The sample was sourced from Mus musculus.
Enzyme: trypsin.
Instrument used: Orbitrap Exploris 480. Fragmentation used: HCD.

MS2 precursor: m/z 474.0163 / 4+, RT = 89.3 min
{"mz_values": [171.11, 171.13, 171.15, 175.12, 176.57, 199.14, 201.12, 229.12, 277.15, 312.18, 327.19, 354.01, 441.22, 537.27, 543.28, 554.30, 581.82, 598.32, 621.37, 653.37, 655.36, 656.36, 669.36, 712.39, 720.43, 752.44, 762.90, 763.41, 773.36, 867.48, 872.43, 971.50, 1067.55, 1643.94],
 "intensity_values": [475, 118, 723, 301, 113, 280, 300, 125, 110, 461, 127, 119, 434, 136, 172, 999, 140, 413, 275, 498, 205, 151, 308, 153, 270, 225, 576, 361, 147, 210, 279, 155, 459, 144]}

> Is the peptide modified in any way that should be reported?
None to report.

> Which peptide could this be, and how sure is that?
GLVVTDIKAEDVVLEHR
Conf.: 0.99
Next best: none

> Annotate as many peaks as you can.
b2 171.11
int VV-CO 171.15
y1 175.12
int VV 199.14
int VT 201.12
int DI 229.12
y2 312.18
y5²⁺ 327.19
y3 441.22
y4-NH3 537.27
y4 554.30
y10²⁺ 598.32
y5 653.37
y12²⁺ 712.39
y6 752.44
y13²⁺ 762.90
y7 867.48
y9 1067.55

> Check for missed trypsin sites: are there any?
No cut occurred after K8, so the count is 1.

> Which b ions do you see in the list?
b2.